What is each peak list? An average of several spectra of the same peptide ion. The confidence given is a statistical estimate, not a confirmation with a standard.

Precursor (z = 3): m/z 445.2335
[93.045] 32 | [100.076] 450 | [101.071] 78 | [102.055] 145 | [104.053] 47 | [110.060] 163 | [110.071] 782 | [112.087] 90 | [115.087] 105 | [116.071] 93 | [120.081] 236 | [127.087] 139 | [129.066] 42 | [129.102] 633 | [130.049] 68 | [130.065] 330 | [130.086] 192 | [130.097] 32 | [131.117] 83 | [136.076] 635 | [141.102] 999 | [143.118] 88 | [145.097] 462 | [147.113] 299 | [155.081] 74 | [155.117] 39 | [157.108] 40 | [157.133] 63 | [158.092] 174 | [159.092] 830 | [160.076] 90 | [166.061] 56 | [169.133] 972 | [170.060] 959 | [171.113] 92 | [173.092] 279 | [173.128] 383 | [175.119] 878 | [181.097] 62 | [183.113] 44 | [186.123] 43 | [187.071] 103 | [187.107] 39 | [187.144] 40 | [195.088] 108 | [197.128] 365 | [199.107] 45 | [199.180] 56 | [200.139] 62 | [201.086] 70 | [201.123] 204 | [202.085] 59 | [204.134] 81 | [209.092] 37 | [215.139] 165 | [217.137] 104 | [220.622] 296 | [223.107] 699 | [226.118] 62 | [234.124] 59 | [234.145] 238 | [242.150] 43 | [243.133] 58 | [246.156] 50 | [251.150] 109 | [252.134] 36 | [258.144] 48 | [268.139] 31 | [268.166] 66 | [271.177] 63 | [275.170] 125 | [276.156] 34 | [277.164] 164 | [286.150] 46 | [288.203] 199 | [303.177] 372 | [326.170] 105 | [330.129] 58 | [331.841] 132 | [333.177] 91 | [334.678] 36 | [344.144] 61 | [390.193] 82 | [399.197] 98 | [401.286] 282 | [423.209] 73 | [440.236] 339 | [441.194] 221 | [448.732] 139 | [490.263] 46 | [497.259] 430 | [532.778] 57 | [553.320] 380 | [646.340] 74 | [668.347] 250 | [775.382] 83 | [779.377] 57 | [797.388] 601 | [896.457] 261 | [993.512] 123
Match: ATPAPVEDIHGAR
Probability correct: 99%
Close rivals: none close
Chemical formula: C57H92N18O19
Theoretical neutral mass: 1332.6786 Da
Intensity explained: 37%
Bond coverage: 11 of 12
Source protein: Aconitate hydratase A (acnA, P25516)
Location: 651-663
Protein's organism: Escherichia coli
Residues whose order the peaks leave open: A1-T2
What each peak is:
  102.06 immonium E
  110.07 immonium H
  112.09 immonium R-NH3
  145.10 a(2)
  155.08 b(2)-H2O
  157.11 y(1)-H2O
  158.09 y(1)-NH3
  173.09 b(2)
  175.12 y(1)
  220.62 y(4)++
  242.15 a(3)
  246.16 y(2)
  252.13 b(3)-H2O
  268.17 APV internal
  277.16 y(5)++
  286.15 y(3)-NH3
  303.18 y(3)
  326.17 PVE internal
  334.68 y(6)++
  344.14 VED internal
  390.19 y(7)-H2O++
  399.20 y(7)++
  423.21 y(4)-NH3
  440.24 y(4)
  441.19 PVED internal
  448.73 y(8)++
  497.26 y(9)++
  532.78 y(10)++
  553.32 y(5)
  668.35 y(6)
  779.38 y(7)-H2O
  797.39 y(7)
  896.46 y(8)
  993.51 y(9)

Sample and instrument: The sample was sourced from Escherichia coli. Dissociation method: HCD.